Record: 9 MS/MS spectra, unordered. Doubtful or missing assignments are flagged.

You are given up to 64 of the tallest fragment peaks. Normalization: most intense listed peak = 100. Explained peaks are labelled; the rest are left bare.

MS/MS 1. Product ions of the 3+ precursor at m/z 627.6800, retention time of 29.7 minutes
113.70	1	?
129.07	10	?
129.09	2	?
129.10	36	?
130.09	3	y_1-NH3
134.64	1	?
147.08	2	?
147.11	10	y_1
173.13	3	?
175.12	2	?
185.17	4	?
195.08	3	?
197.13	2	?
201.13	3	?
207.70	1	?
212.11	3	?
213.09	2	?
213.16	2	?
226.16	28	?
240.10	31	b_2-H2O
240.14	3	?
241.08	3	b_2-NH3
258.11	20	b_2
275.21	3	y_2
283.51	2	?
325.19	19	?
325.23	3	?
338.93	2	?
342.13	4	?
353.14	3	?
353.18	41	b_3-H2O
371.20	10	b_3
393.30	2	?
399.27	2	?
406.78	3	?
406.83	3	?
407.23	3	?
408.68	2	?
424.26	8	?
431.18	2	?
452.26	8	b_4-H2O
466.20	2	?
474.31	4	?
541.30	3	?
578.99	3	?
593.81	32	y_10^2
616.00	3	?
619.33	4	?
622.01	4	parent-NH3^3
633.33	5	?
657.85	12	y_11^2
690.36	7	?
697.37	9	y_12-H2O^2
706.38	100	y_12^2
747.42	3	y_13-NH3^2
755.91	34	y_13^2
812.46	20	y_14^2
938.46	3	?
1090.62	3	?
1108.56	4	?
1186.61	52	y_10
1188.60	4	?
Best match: EQIVPKPEEEVAQ(+0.98)KKK (confidence 90%)
Modified residues: deamidation on Q13
Chemical formula: C83H141N21O28
Precursor mass error: -3.9 ppm
Observed mass: 1880.018 Da

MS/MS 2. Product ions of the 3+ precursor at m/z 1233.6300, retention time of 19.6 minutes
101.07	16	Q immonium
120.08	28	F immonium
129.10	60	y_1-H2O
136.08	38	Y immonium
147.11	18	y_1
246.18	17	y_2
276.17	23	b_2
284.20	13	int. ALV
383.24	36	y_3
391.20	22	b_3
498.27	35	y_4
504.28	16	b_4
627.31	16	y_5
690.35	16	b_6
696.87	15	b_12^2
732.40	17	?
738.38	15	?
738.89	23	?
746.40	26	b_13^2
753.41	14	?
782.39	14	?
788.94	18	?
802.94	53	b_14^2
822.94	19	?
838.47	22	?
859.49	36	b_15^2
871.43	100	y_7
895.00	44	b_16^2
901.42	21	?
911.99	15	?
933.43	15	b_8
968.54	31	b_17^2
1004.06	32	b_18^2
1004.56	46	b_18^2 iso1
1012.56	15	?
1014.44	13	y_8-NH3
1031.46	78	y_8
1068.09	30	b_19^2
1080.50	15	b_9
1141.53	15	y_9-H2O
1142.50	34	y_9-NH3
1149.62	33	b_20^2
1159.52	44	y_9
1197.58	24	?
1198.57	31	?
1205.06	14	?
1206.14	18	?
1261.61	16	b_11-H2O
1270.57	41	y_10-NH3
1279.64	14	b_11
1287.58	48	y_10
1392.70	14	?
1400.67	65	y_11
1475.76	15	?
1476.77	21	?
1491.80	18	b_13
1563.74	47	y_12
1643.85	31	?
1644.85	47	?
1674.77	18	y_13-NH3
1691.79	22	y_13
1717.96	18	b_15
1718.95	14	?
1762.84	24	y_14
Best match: FKDLGEENFKALVLIAFAQYLQQC(+57.02)PFEDHVK at M+1 (confidence 90%)
Modified residues: carbamidomethylation on C24
Chemical formula: C172H257N41O48S
Observed mass: 3697.868 Da (M+1 peak)

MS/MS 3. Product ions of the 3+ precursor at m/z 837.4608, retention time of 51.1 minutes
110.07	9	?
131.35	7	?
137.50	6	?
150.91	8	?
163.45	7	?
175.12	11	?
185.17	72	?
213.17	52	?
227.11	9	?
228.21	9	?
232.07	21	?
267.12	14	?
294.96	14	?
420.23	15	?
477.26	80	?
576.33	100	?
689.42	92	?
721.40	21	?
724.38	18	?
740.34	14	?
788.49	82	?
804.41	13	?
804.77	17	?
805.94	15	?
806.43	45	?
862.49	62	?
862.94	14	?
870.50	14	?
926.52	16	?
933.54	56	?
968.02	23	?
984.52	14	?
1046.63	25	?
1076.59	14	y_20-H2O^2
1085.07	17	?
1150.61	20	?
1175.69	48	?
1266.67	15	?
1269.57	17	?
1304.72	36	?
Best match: ALRDAKM(+15.99)DKAKIHDIVLVGGSTR (confidence 45%)
Observed mass: 2509.361 Da

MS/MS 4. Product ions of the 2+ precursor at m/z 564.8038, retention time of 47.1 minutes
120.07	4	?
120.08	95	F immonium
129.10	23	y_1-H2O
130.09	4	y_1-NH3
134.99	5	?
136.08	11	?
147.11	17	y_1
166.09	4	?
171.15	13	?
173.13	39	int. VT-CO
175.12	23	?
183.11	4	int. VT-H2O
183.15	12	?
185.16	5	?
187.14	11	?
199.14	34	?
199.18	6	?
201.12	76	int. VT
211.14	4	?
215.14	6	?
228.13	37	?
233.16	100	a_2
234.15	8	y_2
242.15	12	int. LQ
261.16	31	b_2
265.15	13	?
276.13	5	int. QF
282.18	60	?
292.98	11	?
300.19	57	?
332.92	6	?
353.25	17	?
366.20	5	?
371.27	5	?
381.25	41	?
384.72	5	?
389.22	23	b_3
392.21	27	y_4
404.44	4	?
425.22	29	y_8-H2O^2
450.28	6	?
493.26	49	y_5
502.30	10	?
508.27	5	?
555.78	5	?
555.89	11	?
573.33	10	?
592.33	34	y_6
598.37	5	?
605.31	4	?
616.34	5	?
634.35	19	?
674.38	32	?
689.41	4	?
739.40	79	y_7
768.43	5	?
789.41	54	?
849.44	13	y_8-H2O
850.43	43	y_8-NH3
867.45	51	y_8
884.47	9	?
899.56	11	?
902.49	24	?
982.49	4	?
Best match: FLQFVTGTSK at M+1 (confidence 90%)
Modified residues: none
Chemical formula: C53H82N12O15
Observed mass: 1127.593 Da (M+1 peak)

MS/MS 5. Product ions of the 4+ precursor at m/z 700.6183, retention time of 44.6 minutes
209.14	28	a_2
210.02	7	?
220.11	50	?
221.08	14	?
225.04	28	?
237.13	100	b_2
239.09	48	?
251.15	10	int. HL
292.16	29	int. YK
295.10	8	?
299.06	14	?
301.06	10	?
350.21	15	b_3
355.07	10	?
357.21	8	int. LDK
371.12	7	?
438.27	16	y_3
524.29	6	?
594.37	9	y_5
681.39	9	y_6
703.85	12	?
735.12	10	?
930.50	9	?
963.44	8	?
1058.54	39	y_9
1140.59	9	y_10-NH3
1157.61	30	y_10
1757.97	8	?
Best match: VHLDKAQQNNVEHKVETFSGVYKK at M+1 (confidence 90%)
Modified residues: none
Chemical formula: C124H196N36O38
Observed mass: 2798.444 Da (M+1 peak)

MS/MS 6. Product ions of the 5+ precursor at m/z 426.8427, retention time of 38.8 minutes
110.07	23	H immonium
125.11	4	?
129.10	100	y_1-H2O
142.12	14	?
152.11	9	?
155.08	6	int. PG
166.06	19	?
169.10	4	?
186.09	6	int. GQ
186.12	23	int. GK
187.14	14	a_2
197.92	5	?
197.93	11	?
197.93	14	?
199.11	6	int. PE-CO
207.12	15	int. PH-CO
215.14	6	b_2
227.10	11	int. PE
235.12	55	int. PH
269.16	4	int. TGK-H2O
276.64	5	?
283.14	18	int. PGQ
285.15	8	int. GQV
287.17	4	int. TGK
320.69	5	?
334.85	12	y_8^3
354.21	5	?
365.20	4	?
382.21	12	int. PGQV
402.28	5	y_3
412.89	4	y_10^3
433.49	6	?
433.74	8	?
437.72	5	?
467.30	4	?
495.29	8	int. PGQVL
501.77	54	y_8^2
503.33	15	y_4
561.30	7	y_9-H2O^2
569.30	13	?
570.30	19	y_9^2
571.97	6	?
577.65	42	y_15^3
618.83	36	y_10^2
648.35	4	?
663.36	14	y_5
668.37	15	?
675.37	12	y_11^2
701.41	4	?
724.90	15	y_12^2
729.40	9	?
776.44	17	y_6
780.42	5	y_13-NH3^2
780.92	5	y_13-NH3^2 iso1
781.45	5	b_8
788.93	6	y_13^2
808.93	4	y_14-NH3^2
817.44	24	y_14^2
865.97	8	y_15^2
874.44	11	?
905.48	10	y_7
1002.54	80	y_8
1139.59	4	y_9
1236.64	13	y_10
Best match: LTGKPGQVLPHPELC(+57.02)TVRK (confidence 99%)
Modified residues: carbamidomethylation on C15
Chemical formula: C94H160N28O26S
Precursor mass error: -0.4 ppm
Observed mass: 2129.177 Da

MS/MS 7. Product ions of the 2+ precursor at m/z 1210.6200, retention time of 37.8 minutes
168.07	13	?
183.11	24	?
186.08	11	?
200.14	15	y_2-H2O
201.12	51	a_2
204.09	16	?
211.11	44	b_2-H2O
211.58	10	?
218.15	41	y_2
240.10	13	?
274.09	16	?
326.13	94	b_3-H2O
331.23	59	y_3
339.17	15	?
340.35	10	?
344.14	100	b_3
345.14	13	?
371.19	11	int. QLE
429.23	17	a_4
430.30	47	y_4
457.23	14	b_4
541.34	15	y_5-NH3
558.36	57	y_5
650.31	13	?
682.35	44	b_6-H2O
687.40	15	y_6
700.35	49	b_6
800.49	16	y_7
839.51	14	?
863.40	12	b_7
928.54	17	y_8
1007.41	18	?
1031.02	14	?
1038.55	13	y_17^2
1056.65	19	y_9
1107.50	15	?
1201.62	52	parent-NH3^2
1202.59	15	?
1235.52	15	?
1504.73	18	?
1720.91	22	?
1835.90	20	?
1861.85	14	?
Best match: EVDLKDYEDQQKQLEQVIAK at M+1 (confidence 75%) / EVDLKDYEDQQ(+0.98)KQLEQVIAK (confidence 5%) / EVDLKDYEDQ(+0.98)QKQLEQVIAK (confidence 5%)
Observed mass: 2419.225 Da (M+1 peak)

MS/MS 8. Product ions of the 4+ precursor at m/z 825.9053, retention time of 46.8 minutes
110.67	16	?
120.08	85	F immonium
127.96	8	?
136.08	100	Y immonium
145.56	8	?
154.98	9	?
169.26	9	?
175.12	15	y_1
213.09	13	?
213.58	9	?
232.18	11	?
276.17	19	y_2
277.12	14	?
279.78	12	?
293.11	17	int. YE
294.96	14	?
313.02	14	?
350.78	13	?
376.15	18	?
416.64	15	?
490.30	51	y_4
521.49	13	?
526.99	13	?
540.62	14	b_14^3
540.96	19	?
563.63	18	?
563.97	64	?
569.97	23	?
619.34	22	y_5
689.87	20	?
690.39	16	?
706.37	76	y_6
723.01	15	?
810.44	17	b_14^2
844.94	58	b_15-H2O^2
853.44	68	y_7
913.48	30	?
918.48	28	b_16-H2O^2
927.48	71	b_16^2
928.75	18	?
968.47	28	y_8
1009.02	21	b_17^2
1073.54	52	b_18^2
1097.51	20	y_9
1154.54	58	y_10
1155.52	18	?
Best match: RALSSQHQARIEIESFYEGEDFSETLTR at M+1 (confidence 90%)
Modified residues: none
Chemical formula: C142H219N41O50
Observed mass: 3299.592 Da (M+1 peak)

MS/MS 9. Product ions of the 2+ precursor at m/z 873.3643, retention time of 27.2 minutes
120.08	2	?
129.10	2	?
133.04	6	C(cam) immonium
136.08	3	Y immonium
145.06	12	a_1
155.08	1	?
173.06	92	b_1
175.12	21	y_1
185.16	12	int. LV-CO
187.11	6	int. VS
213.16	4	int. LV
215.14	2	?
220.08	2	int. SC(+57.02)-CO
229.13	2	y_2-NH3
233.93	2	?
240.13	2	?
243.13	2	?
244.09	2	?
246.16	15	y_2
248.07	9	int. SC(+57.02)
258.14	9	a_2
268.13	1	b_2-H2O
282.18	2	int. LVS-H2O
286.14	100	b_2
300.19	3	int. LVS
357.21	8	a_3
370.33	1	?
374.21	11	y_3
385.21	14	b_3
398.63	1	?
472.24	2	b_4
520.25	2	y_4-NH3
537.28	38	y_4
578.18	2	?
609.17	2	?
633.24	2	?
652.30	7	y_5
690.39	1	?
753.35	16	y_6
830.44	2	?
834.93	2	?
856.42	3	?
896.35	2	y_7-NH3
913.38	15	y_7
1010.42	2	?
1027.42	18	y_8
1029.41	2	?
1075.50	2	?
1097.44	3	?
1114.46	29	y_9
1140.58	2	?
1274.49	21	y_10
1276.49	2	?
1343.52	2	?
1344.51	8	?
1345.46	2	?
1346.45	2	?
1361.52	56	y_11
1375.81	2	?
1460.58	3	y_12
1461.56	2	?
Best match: (+43.01)-ELVSC(+57.02)SNC(+57.02)TDYQAR (confidence 99%)
Modified residues: carbamylation on the N-terminus, carbamidomethylation on C5 and carbamidomethylation on C8
Chemical formula: C68H108N22O28S2
Precursor mass error: -0.3 ppm
Observed mass: 1744.714 Da

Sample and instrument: Species sampled: Homo sapiens. Proteins were proteolysed with trypsin. Acquired with HCD fragmentation.